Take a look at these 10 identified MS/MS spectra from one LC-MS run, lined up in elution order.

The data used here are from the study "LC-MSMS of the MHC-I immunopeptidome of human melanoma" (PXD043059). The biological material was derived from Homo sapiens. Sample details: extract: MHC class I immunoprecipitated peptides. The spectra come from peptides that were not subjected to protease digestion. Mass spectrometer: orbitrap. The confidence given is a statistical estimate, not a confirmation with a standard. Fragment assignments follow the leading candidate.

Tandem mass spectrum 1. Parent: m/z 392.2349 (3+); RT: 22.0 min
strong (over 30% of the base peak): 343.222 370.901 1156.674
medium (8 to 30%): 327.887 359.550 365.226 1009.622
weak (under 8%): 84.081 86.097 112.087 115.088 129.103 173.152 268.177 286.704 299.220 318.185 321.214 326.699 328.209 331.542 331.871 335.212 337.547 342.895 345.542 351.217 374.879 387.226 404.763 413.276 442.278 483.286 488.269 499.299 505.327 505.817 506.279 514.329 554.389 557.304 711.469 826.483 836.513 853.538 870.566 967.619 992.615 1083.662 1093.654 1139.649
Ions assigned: 370.901 is p-64^3 | 335.212 is b5^2 | 84.081 is K-17 immonium | 853.538 is b7 | 992.615 is b8-17 | 442.278 is y4-64 | 506.279 is y4 | 554.389 is b4 | 86.097 is L/I immonium | 836.513 is b7-17 | 326.699 is b5-17^2 | 268.177 is b2-17 | 557.304 is y5-64 | 505.327 is b8^2 | 112.087 is R-17 immonium | 488.269 is y4-18
Best match: KRIRDAIRM[Oxidation] (90%)
Modified residues: oxidation on M9
Calculated monoisotopic mass: 1173.6764 Da
Protein match: Acetoacetyl-CoA synthetase (AACS, Q86V21)

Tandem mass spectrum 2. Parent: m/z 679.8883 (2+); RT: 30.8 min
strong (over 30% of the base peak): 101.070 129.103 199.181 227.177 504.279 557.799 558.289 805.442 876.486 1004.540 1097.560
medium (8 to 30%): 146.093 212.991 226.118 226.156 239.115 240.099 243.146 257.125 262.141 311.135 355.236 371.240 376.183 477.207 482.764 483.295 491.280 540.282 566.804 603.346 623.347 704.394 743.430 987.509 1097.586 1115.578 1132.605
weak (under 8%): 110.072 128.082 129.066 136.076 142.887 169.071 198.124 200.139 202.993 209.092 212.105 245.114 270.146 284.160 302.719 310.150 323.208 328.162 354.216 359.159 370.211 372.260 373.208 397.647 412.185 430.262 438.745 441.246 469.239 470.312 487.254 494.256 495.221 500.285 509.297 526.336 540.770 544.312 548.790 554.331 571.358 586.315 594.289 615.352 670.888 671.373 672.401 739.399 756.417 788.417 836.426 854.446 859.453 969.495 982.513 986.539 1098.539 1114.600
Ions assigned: 199.181 is a2 | 876.486 is y8 | 558.289 is y10-17^2 | 557.799 is y10-18^2 | 504.279 is y4 | 227.177 is b2 | 101.070 is Q immonium | 805.442 is y7 | 1004.540 is y9 | 1115.578 is y10-17 | 483.295 is b4 | 1132.605 is y10 | 257.125 is QQ internal | 355.236 is b3 | 987.509 is y9-17 | 376.183 is y3 | 566.804 is y10^2 | 704.394 is y6 | 371.240 is KNK internal | 262.141 is y2 | 603.346 is y5 | 623.347 is y11^2 | 243.146 is KN internal | 554.331 is b5 | 859.453 is y8-17 | 470.312 is VKNK internal | 1114.600 is y10-18 | 487.254 is y4-17 | 370.211 is IQQ internal | 986.539 is y9-18 | 494.256 is y9-17^2 | 671.373 is p-17^2 | 328.162 is QQA internal | 788.417 is y7-17 | 739.399 is b7-17 | 441.246 is IQQA internal | 756.417 is b7 | 670.888 is p-18^2 | 359.159 is y3-17 | 245.114 is y2-17 | 526.336 is a5 | 438.745 is y8^2 | 586.315 is y5-17 | 373.208 is ATTV internal
Best match: LIQQATTVKNKD (99%)
Modified residues: none
Calculated monoisotopic mass: 1357.7565 Da
Protein match: Large ribosomal subunit protein uL6 (RPL9, P32969)

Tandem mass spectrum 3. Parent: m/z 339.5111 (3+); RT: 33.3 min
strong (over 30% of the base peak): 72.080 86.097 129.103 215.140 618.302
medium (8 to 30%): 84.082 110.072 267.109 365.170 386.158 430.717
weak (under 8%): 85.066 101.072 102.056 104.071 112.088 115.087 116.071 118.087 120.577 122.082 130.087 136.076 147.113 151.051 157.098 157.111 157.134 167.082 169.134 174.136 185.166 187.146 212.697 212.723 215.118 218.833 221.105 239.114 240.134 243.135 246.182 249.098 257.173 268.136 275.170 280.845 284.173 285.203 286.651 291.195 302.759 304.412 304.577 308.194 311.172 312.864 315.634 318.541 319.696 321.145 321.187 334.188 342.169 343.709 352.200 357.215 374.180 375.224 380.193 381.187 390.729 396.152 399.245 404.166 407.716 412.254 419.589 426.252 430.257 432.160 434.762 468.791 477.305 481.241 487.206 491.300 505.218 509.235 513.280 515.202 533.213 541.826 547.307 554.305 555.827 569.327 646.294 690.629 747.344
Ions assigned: 129.103 is a2 | 72.080 is V immonium | 86.097 is L/I immonium | 215.140 is y2 | 618.302 is y5 | 386.158 is HEH-18 internal | 267.109 is EH internal | 110.072 is H immonium | 365.170 is y6-18^2 | 430.717 is y7^2 | 249.098 is EH-18 internal | 157.098 is b2 | 404.166 is HEH internal | 352.200 is y3 | 747.344 is y6 | 509.235 is IEHE internal | 243.135 is IE internal | 380.193 is IEH internal | 533.213 is EHEH internal | 118.087 is y1 | 396.152 is EHE internal | 334.188 is y3-18 | 481.241 is y4 | 102.056 is E immonium | 239.114 is EH-28 internal | 374.180 is y6^2
Best match: GVIEHEHPV (99%)
Modified residues: none
Calculated monoisotopic mass: 1015.5087 Da
Protein match: Disabled homolog 2 (DAB2, P98082)

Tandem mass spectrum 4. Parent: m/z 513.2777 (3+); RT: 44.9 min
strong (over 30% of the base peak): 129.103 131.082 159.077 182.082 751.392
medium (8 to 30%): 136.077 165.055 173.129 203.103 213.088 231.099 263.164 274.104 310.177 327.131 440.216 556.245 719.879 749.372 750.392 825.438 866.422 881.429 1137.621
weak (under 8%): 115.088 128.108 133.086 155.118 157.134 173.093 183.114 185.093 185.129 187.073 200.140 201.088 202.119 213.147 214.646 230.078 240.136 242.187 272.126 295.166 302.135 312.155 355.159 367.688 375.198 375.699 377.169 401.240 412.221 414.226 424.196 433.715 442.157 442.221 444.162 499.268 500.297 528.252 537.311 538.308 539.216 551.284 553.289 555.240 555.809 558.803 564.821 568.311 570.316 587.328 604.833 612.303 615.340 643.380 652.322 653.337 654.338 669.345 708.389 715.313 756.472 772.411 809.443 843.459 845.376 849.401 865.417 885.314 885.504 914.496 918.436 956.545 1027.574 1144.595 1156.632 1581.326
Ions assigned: 182.082 is y1 | 136.077 is Y immonium | 1137.621 is y10 | 173.129 is a2 | 719.879 is y13^2 | 295.166 is y2 | 183.114 is b2-18 | 604.833 is y11^2 | 809.443 is y7 | 708.389 is y6 | 1144.595 is b11 | 312.155 is b3-18
Best match: VTEAAEKTKEGVLY (90%)
Modified residues: none
Calculated monoisotopic mass: 1536.8035 Da
Protein match: Beta-synuclein (SNCB, Q16143)

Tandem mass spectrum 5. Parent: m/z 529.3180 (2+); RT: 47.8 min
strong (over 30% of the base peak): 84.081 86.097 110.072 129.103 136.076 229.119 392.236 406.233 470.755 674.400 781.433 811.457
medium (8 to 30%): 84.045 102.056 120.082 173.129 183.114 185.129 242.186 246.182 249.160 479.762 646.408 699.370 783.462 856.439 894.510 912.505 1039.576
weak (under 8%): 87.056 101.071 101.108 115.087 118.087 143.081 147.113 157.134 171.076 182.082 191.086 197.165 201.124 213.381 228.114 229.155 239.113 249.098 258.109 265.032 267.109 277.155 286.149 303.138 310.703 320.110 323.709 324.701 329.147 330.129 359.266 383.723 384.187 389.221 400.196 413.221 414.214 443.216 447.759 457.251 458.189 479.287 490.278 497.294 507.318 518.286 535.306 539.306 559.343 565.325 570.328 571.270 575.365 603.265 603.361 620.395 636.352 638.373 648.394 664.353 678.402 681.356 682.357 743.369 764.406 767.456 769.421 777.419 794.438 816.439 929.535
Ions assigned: 84.081 is K-17 immonium | 86.097 is L/I immonium | 912.505 is y8-17 | 102.056 is E immonium | 246.182 is y2 | 699.370 is b6 | 84.045 is E-18 immonium | 242.186 is b2 | 118.087 is y1 | 794.438 is b7-18 | 359.266 is y3 | 277.155 is b5-17^2 | 816.439 is y7 | 229.155 is y2-17 | 570.328 is b5 | 681.356 is b6-18 | 559.343 is y5 | 929.535 is y8 | 101.071 is Q immonium | 101.108 is a1
Best match: KLQEAEIKV (90%)
Modified residues: none
Calculated monoisotopic mass: 1056.6179 Da
Protein match: CAP-Gly domain-containing linker protein 1 (CLIP1, P30622)
Apparently also in the isolation window: YLGRLAHEV (2+), giving 384.187 is y3 | 490.278 is b4 | 603.361 is b5 | 674.400 is b6 | 781.433 is y7 | 811.457 is b7

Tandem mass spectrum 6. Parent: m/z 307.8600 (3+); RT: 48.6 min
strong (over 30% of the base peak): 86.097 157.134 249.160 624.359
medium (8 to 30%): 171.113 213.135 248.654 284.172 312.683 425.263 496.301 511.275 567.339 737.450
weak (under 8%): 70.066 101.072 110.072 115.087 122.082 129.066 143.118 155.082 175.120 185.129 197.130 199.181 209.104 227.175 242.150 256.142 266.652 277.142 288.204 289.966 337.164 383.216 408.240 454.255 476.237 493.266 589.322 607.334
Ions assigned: 86.097 is L/I immonium | 624.359 is y6 | 157.134 is a2 | 312.683 is y6^2 | 496.301 is y4 | 737.450 is y7 | 425.263 is y3 | 567.339 is y5 | 171.113 is LG internal | 248.654 is y4^2 | 284.172 is y5^2 | 213.135 is y3^2 | 199.181 is LL-28 internal | 185.129 is b2 | 101.072 is GA-28 internal | 143.118 is LG-28 internal | 129.066 is GA internal | 288.204 is y2 | 242.150 is LGA internal | 607.334 is y6-17 | 110.072 is H immonium | 408.240 is y3-17 | 337.164 is GAAH internal | 209.104 is AH internal | 227.175 is LL internal
Best match: ALLGAAHRL (99%)
Modified residues: none
Calculated monoisotopic mass: 920.5556 Da
Protein match: 2-hydroxyacyl-CoA lyase 2 (ILVBL, A1L0T0)

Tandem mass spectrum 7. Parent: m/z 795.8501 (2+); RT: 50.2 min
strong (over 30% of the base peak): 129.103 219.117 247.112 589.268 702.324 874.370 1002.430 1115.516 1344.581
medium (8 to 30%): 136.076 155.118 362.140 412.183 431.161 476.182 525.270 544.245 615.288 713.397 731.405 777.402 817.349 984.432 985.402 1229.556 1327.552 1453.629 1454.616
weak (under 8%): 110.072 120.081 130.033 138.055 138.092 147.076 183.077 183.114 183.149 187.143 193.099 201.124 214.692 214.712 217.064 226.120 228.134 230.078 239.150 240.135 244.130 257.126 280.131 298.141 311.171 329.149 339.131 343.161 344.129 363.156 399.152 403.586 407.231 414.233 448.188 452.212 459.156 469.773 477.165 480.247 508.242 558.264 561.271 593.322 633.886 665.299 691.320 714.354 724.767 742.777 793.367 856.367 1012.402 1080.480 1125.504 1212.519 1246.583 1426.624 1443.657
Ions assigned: 874.370 is y8 | 1002.430 is y9 | 219.117 is a2 | 702.324 is y6 | 1344.581 is y12 | 1115.516 is y10 | 589.268 is b5 | 247.112 is b2 | 1229.556 is y11 | 985.402 is y9-17 | 817.349 is y7 | 615.288 is y5 | 136.076 is Y immonium | 476.182 is b4 | 362.140 is b3 | 1327.552 is y12-17 | 525.270 is b5-64 | 412.183 is b4-64 | 1443.657 is y13 | 230.078 is DN internal | 561.271 is a5 | 459.156 is b4-17 | 298.141 is b3-64 | 1212.519 is y11-17 | 448.188 is a4 | 856.367 is y8-18 | 183.114 is b2-64 | 343.161 is DNL internal | 228.134 is NL internal | 1426.624 is y13-17 | 558.264 is y4 | 344.129 is b3-18 | 329.149 is VDN internal
Best match: M[Oxidation]VDNLQGDSGRGYY (99%)
Modified residues: oxidation on M1
Calculated monoisotopic mass: 1589.6780 Da
Protein match: Beta-secretase 2 (BACE2, Q9Y5Z0)

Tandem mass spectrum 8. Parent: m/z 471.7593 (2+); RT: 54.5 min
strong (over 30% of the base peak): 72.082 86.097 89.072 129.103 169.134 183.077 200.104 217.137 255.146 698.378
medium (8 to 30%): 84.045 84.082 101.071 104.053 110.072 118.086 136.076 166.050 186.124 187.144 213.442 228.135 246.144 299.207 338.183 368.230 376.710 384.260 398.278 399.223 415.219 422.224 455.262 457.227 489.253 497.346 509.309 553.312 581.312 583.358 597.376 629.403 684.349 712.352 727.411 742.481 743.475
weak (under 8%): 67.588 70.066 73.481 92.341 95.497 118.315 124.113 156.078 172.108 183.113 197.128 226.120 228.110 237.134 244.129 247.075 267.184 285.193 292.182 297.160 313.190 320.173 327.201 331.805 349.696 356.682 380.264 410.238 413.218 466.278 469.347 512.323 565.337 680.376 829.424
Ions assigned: 86.097 is L/I immonium | 217.137 is a2 | 255.146 is y2 | 72.082 is V immonium | 698.378 is y6 | 415.219 is y7^2 | 583.358 is y5 | 228.135 is y4^2 | 110.072 is H immonium | 84.082 is K-17 immonium | 118.086 is y1 | 104.053 is M immonium | 455.262 is y4 | 338.183 is SLH internal | 368.230 is y3 | 466.278 is KSLH internal | 680.376 is y6-18 | 829.424 is y7 | 292.182 is y5^2 | 320.173 is SLH-18 internal | 413.218 is b7^2 | 349.696 is y6^2 | 237.134 is y2-18
Best match: LMDKSLHV (99%)
Modified residues: none
Calculated monoisotopic mass: 941.5004 Da
Protein match: Melanoma antigen recognized by T-cells 1 (MLANA, Q16655)

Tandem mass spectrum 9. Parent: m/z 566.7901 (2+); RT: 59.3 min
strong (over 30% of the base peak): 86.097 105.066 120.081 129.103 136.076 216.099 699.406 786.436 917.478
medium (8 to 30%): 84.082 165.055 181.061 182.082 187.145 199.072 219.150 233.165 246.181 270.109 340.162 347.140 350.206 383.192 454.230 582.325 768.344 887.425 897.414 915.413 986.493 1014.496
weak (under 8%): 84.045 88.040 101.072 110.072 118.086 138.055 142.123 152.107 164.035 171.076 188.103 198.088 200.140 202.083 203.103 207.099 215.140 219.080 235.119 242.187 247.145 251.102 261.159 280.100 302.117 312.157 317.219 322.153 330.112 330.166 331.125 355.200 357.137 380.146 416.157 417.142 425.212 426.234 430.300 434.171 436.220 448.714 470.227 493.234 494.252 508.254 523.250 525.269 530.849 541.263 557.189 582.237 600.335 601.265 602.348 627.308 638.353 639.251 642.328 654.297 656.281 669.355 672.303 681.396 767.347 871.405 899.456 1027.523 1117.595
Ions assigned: 216.099 is b2 | 86.097 is L/I immonium | 699.406 is y7 | 917.478 is y9 | 786.436 is y8 | 84.082 is K-17 immonium | 454.230 is PGDLA internal | 270.109 is PGD internal | 582.325 is PGDLAK internal | 246.181 is y2 | 199.072 is b2-17 | 383.192 is PGDL internal | 350.206 is y7^2 | 347.140 is b3 | 317.219 is y3 | 84.045 is Q-17 immonium | 430.300 is y4 | 188.103 is a2 | 101.072 is Q immonium | 118.086 is y1 | 602.348 is y6 | 198.088 is b2-18 | 434.171 is b4 | 1027.523 is y10-18 | 508.254 is b10^2 | 330.112 is b3-17 | 681.396 is y7-18 | 416.157 is b4-18 | 88.040 is D immonium | 417.142 is b4-17
Best match: SQMSPGDLAKV (99%)
Modified residues: none
Calculated monoisotopic mass: 1131.5594 Da
Protein match: E3 ubiquitin-protein ligase LRSAM1 (LRSAM1, Q6UWE0)

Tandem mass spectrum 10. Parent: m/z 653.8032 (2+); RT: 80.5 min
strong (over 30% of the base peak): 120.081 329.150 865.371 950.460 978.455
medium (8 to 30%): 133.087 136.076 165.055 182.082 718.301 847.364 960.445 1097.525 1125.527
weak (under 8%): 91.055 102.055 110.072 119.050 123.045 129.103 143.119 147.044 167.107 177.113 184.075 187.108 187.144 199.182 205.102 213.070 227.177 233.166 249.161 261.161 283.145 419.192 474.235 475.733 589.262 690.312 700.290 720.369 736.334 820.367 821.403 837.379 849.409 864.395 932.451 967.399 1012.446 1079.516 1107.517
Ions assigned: 120.081 is F immonium | 978.455 is b8 | 865.371 is b7 | 950.460 is a8 | 329.150 is y2 | 182.082 is y1 | 136.076 is Y immonium | 718.301 is b6 | 1125.527 is b9 | 1097.525 is a9 | 960.445 is b8-18 | 847.364 is b7-18 | 837.379 is a7 | 233.166 is FI-28 internal | 700.290 is b6-18 | 589.262 is b5 | 261.161 is FI internal | 102.055 is a1 | 474.235 is b4 | 690.312 is a6 | 1107.517 is b9-18
Best match: ETSRDEFIFY (99%)
Modified residues: none
Calculated monoisotopic mass: 1305.5877 Da
Protein match: Uridine-cytidine kinase-like 1 (UCKL1, Q9NWZ5)